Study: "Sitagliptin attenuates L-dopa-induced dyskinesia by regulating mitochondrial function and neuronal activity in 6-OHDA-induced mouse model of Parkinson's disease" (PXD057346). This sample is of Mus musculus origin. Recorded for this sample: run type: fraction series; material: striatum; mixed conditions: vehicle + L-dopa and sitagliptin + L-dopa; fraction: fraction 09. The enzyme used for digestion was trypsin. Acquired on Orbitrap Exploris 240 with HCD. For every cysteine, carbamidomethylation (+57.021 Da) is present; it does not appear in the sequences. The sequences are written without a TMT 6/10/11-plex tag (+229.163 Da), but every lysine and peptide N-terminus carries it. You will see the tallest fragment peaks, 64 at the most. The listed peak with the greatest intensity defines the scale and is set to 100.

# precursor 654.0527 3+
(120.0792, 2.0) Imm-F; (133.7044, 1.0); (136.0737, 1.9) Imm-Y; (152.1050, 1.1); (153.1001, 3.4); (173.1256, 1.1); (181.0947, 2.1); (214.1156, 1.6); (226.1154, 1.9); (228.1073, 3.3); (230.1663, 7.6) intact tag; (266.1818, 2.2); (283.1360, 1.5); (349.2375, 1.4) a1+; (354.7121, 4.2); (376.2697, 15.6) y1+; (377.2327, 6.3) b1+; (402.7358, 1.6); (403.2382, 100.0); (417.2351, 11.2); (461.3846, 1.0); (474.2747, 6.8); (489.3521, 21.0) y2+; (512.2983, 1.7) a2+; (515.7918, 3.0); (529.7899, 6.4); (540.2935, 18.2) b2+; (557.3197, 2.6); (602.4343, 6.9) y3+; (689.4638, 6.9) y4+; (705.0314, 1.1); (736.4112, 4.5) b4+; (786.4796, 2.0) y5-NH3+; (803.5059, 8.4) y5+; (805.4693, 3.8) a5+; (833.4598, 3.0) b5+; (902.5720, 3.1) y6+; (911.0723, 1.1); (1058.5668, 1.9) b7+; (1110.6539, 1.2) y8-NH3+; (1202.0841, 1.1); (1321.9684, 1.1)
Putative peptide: FYLT[-18.0106]PPQVNSILK
ID confidence: 90%
Modified residues: dehydration on T4; Matched intensity: 42%; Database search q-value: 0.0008; Species: Mus musculus; Order not fixed by the main ion series: L3-T4, P6-Q7